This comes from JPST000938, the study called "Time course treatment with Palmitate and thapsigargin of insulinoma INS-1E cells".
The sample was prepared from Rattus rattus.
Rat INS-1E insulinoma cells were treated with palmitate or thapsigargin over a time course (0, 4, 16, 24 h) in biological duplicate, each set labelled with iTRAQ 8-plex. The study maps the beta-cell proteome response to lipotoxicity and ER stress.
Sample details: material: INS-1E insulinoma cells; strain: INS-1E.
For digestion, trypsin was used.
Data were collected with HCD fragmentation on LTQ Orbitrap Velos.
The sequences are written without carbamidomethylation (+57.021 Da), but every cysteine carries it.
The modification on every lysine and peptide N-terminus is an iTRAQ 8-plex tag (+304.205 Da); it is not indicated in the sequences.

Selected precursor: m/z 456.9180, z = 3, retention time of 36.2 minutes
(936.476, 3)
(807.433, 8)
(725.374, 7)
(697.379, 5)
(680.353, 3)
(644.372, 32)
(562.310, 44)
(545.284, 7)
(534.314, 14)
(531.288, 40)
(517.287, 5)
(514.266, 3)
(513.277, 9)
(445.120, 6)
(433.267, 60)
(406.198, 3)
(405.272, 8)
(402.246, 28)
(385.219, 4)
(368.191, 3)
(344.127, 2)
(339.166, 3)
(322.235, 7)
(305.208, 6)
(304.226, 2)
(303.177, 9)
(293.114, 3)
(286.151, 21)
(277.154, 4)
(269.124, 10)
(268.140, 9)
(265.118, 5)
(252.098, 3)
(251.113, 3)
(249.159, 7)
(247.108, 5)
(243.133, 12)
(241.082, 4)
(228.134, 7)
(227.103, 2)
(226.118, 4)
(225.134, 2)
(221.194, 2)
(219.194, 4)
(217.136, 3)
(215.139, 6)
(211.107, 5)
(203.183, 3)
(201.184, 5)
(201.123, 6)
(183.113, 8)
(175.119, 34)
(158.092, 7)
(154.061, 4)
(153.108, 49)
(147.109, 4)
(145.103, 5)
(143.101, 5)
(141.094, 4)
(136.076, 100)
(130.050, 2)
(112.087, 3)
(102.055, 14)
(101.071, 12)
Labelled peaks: 175.119 = y1 +R | 303.177 = y2 +Q | 402.246 = y3 +V | 531.288 = y4 +E | 644.372 = y5 +L | 807.433 = y6 +Y | 936.476 = y7 +E | 433.267 = b1 +Q | 562.310 = b2 +E | 725.374 = b3 +Y | 158.092 = y1-NH3 | 286.151 = y2-NH3 | 385.219 = y3-NH3 | 513.277 = y4-H2O | 514.266 = y4-NH3 | 545.284 = b2-NH3 | 405.272 = a1 | 534.314 = a2 | 697.379 = a3 | 215.139 = internal LE-CO | 228.134 = internal VQ | 243.133 = internal LE | 249.159 = internal YL-CO | 265.118 = internal EY-CO | 277.154 = internal YL | 293.114 = internal EY | 406.198 = internal EYL | 101.071 = Imm-Q | 102.055 = Imm-E | 112.087 = Imm-R-NH3 | 136.076 = Imm-Y | 305.208 = intact tag
Top hit: QEYLEVQR
Posterior probability: 99%
Modifications: only the fixed ones | Calculated monoisotopic mass: 1367.7352 Da | Share of listed intensity explained: 74% | Bond coverage: 7 of 7 | Protein: Hepatocyte growth factor-regulated tyrosine kinase substrate (Hgs, Q9JJ50) | Position in protein: 521-528 | Residues whose order the peaks leave open: none